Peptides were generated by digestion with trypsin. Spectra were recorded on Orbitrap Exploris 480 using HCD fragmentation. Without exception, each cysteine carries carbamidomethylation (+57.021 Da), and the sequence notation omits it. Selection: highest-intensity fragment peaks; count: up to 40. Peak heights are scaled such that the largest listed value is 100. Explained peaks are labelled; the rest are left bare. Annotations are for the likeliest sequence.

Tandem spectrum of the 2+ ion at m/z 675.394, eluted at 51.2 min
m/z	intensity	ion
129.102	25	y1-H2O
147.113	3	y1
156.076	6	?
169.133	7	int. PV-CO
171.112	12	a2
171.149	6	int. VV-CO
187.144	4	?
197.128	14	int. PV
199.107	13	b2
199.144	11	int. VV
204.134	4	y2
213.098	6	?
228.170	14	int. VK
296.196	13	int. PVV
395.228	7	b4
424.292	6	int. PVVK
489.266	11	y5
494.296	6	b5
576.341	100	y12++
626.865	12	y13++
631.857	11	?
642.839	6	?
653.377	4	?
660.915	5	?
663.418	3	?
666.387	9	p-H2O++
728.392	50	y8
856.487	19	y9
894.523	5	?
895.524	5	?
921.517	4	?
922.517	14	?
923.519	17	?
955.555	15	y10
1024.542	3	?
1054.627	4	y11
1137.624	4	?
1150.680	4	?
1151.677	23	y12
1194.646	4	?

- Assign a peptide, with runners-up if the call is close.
  PTPVVKPAAPSTGK - very strong, 99%

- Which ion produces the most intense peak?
  The ion y12++ accounts for m/z 576.341: the last 12 residues (PVVKPAAPSTGK), charge 2+.

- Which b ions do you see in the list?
  b2, b4 and b5.

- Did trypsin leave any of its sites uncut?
  Count: 0.